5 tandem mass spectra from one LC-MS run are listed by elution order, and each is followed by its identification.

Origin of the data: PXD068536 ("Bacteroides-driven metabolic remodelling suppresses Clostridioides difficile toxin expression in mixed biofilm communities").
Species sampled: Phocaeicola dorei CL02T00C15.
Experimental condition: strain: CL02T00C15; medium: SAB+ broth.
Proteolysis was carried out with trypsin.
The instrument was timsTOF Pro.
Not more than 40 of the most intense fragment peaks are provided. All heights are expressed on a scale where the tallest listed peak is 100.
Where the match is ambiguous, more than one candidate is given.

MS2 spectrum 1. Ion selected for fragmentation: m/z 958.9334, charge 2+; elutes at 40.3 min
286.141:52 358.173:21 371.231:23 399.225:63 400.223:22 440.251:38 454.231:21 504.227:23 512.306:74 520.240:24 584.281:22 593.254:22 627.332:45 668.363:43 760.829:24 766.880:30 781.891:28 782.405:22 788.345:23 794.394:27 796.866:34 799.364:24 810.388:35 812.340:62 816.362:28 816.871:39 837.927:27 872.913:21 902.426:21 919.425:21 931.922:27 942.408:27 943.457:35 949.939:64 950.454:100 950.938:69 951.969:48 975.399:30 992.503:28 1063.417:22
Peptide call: GDILIDGGNSYYEDTER
Match confidence: 0.99
Calculated monoisotopic mass: 1915.8436 Da | Cleavages seen: 8 of 16 | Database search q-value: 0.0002 | From protein: 6-phosphogluconate dehydrogenase, decarboxylating (gnd, A0A4R4GHJ3)
Marked peaks: y4 520.240 | y6 812.340 | y7 975.399 | y14++ 816.362 | y15++ 872.913 | b3 286.141 | b4 399.225 | b5 512.306 | b6 627.332 | a4 371.231 | precursor-H2O++ 949.939

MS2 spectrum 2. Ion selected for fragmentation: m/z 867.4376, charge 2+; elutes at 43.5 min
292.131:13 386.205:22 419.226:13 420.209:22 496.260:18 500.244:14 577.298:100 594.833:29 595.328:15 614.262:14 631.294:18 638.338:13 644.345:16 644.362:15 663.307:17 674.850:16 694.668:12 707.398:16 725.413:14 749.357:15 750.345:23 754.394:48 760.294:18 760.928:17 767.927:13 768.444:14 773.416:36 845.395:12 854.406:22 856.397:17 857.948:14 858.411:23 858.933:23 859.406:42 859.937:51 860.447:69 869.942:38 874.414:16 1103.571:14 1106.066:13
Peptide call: GLNTGGMGSVSPVPFADK
Match confidence: 0.90
Calculated monoisotopic mass: 1732.8454 Da | Cleavages seen: 6 of 17 | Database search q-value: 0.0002 | From protein: Phosphoribosylamine--glycine ligase (purD, A0A858XTI4)
Marked peaks: y5 577.298 | y7 773.416 | y8 860.447 | y11 1103.571 | b4 386.205 | b6 500.244 | b7 631.294 | b10 874.414 | b7-NH3 614.262 | b10-H2O 856.397 | precursor-H2O++ 858.411 | precursor-NH3++ 858.933

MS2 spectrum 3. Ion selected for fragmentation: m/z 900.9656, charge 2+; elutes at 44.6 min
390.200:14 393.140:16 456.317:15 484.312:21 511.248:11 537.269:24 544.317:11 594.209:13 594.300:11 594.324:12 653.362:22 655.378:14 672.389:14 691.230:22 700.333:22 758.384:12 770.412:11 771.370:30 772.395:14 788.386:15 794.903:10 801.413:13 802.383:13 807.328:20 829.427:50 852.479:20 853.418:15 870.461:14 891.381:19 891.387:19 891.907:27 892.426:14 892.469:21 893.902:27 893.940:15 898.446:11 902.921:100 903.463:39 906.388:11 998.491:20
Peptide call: SIGILTSGGDAPGMNAAIR
Match confidence: 0.90
Calculated monoisotopic mass: 1799.9200 Da | Cleavages seen: 5 of 18 | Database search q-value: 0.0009 | From protein: ATP-dependent 6-phosphofructokinase (pfkA, A0A076IRH5)
Marked peaks: y5 544.317 | y8 829.427 | y16++ 772.395 | b5 484.312 | b7 672.389 | a5 456.317

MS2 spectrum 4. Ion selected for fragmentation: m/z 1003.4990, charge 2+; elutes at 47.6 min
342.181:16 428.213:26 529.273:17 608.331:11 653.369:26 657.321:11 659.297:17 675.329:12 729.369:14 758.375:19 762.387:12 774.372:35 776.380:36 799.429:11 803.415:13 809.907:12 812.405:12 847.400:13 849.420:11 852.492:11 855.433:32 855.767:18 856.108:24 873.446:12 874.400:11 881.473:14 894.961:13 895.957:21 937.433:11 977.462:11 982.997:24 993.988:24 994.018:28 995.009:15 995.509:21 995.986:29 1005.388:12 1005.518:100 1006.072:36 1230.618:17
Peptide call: GFLEVETPM(ox)LVGSTPEGAR
Match confidence: 0.90
Calculated monoisotopic mass: 2004.9826 Da | Cleavages seen: 5 of 18 | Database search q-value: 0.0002 | From protein: Aspartate--tRNA ligase (aspS, A0A5C6L854)
Marked peaks: y5 529.273 | y8 774.372 | y12 1230.618 | b6 675.329 | b7 776.380 | b8 873.446 | y9-H2O++ 428.213 | b6-H2O 657.321 | b7-H2O 758.375 | b8-H2O 855.433

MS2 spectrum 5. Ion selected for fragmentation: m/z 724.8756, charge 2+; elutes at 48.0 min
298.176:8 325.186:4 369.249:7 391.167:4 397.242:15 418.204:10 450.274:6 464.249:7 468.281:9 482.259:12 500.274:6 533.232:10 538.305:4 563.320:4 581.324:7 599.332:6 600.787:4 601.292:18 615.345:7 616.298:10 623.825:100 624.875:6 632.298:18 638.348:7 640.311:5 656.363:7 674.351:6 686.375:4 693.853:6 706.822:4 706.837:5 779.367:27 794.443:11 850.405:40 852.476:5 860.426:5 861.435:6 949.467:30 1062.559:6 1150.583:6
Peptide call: TTPSIVAFVDGGER
Match confidence: 0.99
Calculated monoisotopic mass: 1447.7307 Da | Cleavages seen: 9 of 13 | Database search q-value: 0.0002 | From protein: Chaperone protein DnaK (dnaK, A0A076IPJ1)
Marked peaks: y4 418.204 | y5 533.232 | y6 632.298 | y7 779.367 | y8 850.405 | y9 949.467 | y10 1062.559 | y12++ 623.825 | y13++ 674.351 | b5 500.274 | b6 599.332 | b5-H2O 482.259 | b6-H2O 581.324 | internal PSI 298.176 | internal PSIV 397.242 | internal PSIVA 468.281 | internal PSIVAF 615.345